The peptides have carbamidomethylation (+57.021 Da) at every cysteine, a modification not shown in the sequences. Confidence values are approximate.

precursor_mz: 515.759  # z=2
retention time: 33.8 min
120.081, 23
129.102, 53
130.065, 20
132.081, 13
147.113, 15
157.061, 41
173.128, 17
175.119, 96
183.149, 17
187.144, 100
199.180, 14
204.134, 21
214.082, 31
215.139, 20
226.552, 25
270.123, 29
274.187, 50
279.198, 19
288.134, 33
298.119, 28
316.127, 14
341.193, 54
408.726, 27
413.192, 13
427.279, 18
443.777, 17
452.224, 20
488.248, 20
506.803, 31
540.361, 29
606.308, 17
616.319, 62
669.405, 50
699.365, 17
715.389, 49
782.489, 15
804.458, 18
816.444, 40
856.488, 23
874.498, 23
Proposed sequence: EWVFQHGK (confidence 0.99)
Modifications: none
Molecular formula: C49H67N13O12
Cleavages seen: 5 of 7
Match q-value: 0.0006
Protein: Polyribonucleotide nucleotidyltransferase (pnp, H9U9Z9)
Species: Fervidobacterium pennivorans
Precursor neutral mass: 1029.503 Da
Residues the ladder does not order: E1-W2, F4-Q5
Fragment annotation: y(1) 147.11; y(2) 204.13; y(3) 341.19; y(5) 616.32; y(6) 715.39; b(2) 316.13; y(1)-H2O 129.10; y(4)-NH3 452.22; b(2)-H2O 298.12; a(2) 288.13; internal-FQH 413.19; immonium F 120.08

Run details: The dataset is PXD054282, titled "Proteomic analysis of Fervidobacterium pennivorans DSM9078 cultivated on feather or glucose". Species: Fervidobacterium pennivorans DSM 9078. Recorded for this sample: strain: DSM 9078; genome: CP003260. Digestion of the proteins employed trypsin. The mass spectrometer was Orbitrap Exploris 480.